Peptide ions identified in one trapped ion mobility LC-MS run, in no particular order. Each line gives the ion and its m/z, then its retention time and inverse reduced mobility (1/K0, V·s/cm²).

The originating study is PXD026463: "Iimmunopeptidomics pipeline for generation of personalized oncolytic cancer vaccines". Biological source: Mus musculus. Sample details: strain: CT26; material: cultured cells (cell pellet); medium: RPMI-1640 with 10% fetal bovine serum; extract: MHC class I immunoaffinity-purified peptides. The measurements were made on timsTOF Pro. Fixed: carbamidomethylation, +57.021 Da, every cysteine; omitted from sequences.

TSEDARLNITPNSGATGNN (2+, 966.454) RT 15.3 min; 1/K0 = 1.144
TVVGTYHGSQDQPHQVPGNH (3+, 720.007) RT 10.8 min; 1/K0 = 0.978
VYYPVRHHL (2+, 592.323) RT 10.9 min; 1/K0 = 0.962
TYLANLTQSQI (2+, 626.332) RT 23.7 min; 1/K0 = 0.964
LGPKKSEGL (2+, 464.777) RT 8.9 min; 1/K0 = 0.877
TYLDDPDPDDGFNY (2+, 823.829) RT 24.9 min; 1/K0 = 1.058
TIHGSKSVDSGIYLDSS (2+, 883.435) RT 14.9 min; 1/K0 = 1.119
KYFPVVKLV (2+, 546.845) RT 20.2 min; 1/K0 = 0.900
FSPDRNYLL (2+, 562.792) RT 20.3 min; 1/K0 = 0.909
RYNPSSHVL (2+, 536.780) RT 10.5 min; 1/K0 = 0.888
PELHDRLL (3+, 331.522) RT 16.8 min; 1/K0 = 0.726
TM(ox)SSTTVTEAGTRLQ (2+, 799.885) RT 13.1 min; 1/K0 = 1.065
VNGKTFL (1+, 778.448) RT 17.3 min; 1/K0 = 1.081
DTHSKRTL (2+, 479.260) RT 14.2 min; 1/K0 = 0.832
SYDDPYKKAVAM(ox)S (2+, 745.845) RT 12.9 min; 1/K0 = 1.046
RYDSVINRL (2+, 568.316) RT 15.4 min; 1/K0 = 0.930
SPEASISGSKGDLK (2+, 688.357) RT 10.7 min; 1/K0 = 1.060
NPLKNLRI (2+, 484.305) RT 17.4 min; 1/K0 = 0.866
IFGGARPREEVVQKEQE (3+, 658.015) RT 13.1 min; 1/K0 = 0.908
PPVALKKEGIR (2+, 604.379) RT 11.2 min; 1/K0 = 0.992
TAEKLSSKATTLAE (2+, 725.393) RT 11.8 min; 1/K0 = 1.049
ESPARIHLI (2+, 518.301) RT 15.6 min; 1/K0 = 0.890
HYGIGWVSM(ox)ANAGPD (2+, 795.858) RT 19.8 min; 1/K0 = 1.084
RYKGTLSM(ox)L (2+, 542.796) RT 11.4 min; 1/K0 = 0.954
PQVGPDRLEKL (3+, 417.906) RT 14.8 min; 1/K0 = 0.725
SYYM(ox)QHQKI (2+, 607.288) RT 9.6 min; 1/K0 = 0.971
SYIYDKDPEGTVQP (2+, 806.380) RT 17.1 min; 1/K0 = 1.001
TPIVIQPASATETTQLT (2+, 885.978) RT 23.2 min; 1/K0 = 1.137
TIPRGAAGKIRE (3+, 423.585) RT 9.1 min; 1/K0 = 0.801
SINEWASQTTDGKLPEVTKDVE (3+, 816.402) RT 20.8 min; 1/K0 = 0.951
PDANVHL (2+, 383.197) RT 14.3 min; 1/K0 = 0.752
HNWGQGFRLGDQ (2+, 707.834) RT 17.2 min; 1/K0 = 0.988
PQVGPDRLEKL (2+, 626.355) RT 14.8 min; 1/K0 = 0.955
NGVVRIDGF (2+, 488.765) RT 19.8 min; 1/K0 = 0.807
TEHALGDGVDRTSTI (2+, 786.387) RT 13.7 min; 1/K0 = 1.067
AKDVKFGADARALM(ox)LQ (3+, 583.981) RT 16.6 min; 1/K0 = 0.839
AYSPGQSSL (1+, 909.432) RT 14.6 min; 1/K0 = 0.856
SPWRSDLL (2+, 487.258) RT 20.3 min; 1/K0 = 0.830
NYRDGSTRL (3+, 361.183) RT 7.8 min; 1/K0 = 0.705
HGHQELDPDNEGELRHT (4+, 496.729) RT 10.3 min; 1/K0 = 0.848
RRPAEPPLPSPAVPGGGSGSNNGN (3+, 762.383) RT 15.7 min; 1/K0 = 0.901
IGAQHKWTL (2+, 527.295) RT 13.4 min; 1/K0 = 0.899
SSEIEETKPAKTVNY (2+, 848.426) RT 12.5 min; 1/K0 = 1.121
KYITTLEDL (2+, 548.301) RT 21.0 min; 1/K0 = 0.876
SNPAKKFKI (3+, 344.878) RT 8.9 min; 1/K0 = 0.715
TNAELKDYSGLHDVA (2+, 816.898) RT 15.8 min; 1/K0 = 1.096
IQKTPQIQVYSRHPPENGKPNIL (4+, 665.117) RT 15.5 min; 1/K0 = 0.960
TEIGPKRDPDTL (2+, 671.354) RT 12.4 min; 1/K0 = 0.981
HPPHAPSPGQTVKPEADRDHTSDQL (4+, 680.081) RT 11.1 min; 1/K0 = 0.990
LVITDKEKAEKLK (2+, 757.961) RT 10.9 min; 1/K0 = 1.106
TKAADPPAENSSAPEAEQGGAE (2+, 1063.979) RT 11.4 min; 1/K0 = 1.202
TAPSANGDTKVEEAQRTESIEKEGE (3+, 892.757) RT 12.1 min; 1/K0 = 1.118
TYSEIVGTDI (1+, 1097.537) RT 22.5 min; 1/K0 = 1.009
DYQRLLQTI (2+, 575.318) RT 23.9 min; 1/K0 = 0.920
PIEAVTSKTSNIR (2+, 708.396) RT 15.7 min; 1/K0 = 1.063
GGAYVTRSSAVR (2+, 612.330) RT 10.3 min; 1/K0 = 0.970
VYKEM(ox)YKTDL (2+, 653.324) RT 11.8 min; 1/K0 = 0.999
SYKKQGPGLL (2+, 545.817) RT 11.2 min; 1/K0 = 0.927
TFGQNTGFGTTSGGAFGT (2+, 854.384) RT 22.7 min; 1/K0 = 1.107
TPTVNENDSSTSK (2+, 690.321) RT 8.9 min; 1/K0 = 0.977
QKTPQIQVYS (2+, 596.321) RT 15.7 min; 1/K0 = 0.934
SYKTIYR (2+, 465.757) RT 3.9 min; 1/K0 = 0.838
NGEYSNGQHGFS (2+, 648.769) RT 10.4 min; 1/K0 = 0.956
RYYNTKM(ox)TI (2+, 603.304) RT 10.1 min; 1/K0 = 0.942
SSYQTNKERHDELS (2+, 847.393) RT 10.1 min; 1/K0 = 1.106
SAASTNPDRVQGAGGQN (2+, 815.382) RT 9.6 min; 1/K0 = 1.037